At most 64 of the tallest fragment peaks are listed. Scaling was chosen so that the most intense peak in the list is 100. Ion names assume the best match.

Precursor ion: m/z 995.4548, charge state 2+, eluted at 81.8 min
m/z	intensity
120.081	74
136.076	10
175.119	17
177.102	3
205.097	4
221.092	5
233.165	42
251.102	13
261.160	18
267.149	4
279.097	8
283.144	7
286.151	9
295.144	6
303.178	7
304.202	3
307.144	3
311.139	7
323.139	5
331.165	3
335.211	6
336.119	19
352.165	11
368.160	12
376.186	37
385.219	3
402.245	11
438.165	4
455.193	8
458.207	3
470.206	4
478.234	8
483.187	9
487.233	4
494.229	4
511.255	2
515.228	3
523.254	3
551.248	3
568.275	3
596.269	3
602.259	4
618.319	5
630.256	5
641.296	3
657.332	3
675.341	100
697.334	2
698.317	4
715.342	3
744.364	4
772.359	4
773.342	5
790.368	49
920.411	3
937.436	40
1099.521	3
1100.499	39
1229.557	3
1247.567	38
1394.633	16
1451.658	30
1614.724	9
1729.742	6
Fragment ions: 175.119 (y1); 303.178 (y2); 402.245 (y3); 618.319 (y5); 675.341 (y6); 790.368 (y7); 937.436 (y8); 1100.499 (y9); 1247.567 (y10); 1394.633 (y11); 1451.658 (y12); 1614.724 (y13); 1729.742 (y14); 261.160 (b2); 376.186 (b3); 596.269 (b5); 286.151 (y2-NH3); 385.219 (y3-NH3); 657.332 (y6-H2O); 772.359 (y7-H2O); 773.342 (y7-NH3); 920.411 (y8-NH3); 1229.557 (y10-H2O); 233.165 (a2); 568.275 (a5); 177.102 (int. GF-CO); 205.097 (int. GF); 221.092 (int. YG); 251.102 (int. DY-CO); 267.149 (int. FF-CO); 279.097 (int. DY); 283.144 (int. FY-CO); 295.144 (int. FF); 311.139 (int. FY); 336.119 (int. DYG); 352.165 (int. GFF); 368.160 (int. YGF); 458.207 (int. FFY); 483.187 (int. DYGF); 515.228 (int. YGFF); 120.081 (immonium F); 136.076 (immonium Y)
Best candidate: FLDYGFFYFN[+0.9840]GSEVQR (confidence 99%)
Mods: deamidation on N10
Calculated monoisotopic mass: 1988.8945 Da
Cleavages seen: 13 of 15
Precursor neutral mass: 1988.895 Da

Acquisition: Sample source (organism): Homo sapiens. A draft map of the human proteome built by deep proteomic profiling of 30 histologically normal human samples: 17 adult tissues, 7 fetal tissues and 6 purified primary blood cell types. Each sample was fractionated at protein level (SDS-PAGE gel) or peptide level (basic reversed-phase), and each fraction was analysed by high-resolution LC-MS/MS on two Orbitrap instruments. Experimental condition: clinical group: histologically normal; time: adult; material: frontal cortex; extract: SDS-PAGE gel protein fractionation; method: gel fractionation, LTQ Orbitrap Elite; fraction: 05. Enzyme: trypsin. Fragmentation was done with HCD.